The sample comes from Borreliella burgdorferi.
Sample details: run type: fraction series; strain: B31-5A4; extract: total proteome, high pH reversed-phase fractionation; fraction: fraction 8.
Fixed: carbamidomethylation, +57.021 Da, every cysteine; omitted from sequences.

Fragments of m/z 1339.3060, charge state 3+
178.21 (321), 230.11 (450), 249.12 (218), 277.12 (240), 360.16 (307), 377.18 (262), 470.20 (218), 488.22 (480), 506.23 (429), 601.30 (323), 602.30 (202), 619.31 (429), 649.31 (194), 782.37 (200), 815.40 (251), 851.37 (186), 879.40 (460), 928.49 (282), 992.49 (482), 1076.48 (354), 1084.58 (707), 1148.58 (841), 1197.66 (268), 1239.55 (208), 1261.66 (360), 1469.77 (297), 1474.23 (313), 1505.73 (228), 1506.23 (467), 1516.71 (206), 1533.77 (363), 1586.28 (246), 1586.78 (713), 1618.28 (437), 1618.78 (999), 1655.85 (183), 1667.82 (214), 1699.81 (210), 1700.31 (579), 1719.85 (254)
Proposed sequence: not identified